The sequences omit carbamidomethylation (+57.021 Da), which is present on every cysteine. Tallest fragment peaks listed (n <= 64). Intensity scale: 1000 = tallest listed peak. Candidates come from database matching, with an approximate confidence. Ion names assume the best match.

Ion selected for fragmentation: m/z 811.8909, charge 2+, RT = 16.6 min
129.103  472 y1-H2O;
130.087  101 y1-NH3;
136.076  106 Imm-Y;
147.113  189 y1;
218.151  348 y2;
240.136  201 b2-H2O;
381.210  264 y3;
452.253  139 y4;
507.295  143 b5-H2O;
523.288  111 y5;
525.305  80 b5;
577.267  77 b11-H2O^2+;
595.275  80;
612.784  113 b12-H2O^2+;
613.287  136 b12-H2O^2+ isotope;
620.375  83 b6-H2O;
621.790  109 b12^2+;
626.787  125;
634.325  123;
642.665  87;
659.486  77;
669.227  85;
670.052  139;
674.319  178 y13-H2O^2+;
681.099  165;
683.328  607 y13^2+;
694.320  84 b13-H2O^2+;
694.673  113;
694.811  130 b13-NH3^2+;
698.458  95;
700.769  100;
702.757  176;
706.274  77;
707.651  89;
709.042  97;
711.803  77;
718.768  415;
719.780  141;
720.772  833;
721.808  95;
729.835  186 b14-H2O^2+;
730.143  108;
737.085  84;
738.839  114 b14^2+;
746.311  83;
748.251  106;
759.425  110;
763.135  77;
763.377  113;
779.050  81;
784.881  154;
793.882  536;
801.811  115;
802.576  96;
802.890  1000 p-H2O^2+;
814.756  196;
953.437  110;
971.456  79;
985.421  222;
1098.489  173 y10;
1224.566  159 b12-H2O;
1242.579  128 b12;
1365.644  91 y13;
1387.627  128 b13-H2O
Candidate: EKPAVLGHDEAAYAK with an aluminium ion in place of three protons (+23.958 Da) (unlocalised) (prob. 0.90)
Observed mass: 1621.767 Da

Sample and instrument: The proteins underwent trypsin digestion. Run on LTQ Orbitrap Elite, fragmented with HCD.